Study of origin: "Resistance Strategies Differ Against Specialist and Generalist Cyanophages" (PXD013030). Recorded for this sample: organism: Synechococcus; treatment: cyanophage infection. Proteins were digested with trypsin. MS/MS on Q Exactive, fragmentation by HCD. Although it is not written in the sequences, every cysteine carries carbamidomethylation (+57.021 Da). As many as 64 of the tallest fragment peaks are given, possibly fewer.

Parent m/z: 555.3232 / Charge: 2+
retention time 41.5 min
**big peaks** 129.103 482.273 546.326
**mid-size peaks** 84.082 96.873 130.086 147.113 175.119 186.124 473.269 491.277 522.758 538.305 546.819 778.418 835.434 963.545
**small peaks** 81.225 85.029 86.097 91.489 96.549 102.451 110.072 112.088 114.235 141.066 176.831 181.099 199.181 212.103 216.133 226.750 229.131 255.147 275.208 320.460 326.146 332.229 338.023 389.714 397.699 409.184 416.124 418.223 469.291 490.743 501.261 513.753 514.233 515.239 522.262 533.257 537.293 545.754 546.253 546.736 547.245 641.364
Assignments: 147.113 y_1 +K; 275.208 y_2 +K; 332.229 y_3 +G; 469.291 y_4 +H; 641.364 b_5; 778.418 b_6 +H; 389.714 b_6^2; 835.434 b_7 +G; 418.223 b_7^2; 963.545 b_8 +K; 482.273 b_8^2; 129.103 y_1-H2O; 130.086 y_1-NH3; 473.269 b_8-H2O^2; 199.181 a_2; 546.326 parent-H2O^2; 546.819 parent-NH3^2; 186.124 internal GK; 84.082 imm. K-NH3; 86.097 imm. L/I; 110.072 imm. H; 112.088 imm. R-NH3
Proposed sequence: ILREEHGKK
Match probability: 0.75
Other candidates: other (0.25)